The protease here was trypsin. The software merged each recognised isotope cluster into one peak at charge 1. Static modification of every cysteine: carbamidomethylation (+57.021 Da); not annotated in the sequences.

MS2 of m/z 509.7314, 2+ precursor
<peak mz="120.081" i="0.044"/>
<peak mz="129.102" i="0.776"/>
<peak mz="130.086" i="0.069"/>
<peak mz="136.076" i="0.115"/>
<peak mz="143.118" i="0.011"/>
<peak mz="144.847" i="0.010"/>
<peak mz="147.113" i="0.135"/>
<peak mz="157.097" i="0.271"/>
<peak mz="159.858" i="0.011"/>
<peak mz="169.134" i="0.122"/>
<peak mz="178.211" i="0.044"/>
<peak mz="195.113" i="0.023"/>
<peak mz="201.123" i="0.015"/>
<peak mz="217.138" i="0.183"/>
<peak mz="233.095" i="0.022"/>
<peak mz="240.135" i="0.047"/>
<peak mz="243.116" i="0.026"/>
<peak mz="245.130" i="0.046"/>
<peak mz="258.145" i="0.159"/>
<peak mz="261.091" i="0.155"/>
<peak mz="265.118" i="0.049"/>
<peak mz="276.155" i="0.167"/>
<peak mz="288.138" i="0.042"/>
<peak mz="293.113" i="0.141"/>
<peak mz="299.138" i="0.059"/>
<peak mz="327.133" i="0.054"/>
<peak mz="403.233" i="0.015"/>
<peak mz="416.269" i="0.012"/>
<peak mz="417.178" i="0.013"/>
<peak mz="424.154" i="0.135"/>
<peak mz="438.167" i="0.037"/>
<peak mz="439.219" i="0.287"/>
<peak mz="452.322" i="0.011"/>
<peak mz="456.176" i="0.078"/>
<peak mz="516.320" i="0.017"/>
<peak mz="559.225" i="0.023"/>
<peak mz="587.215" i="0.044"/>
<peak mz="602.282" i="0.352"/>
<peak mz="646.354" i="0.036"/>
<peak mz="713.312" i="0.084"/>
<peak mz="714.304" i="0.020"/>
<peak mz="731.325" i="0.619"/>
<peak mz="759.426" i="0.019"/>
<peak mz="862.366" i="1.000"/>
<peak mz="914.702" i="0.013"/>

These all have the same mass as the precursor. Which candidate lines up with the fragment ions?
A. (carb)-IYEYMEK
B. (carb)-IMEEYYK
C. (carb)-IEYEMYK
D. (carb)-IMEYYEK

It is D, (carb)-IMEYYEK.

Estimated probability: 85%
Explained peaks: 129.102 [a1] | 130.086 [y1-NH3] | 136.076 [imm. Y] | 147.113 [y1] | 157.097 [b1] | 233.095 [int. ME-CO] | 258.145 [y2-H2O] | 261.091 [int. ME] | 265.118 [int. EY-CO] | 276.155 [y2] | 288.138 [b2] | 293.113 [int. EY] | 299.138 [int. YY-CO] | 327.133 [int. YY] | 417.178 [b3] | 424.154 [int. MEY] | 438.167 [int. EYY-H2O] | 439.219 [y3] | 456.176 [int. EYY] | 587.215 [int. MEYY] | 602.282 [y4] | 713.312 [y5-H2O] | 714.304 [y5-NH3] | 731.325 [y5] | 862.366 [y6]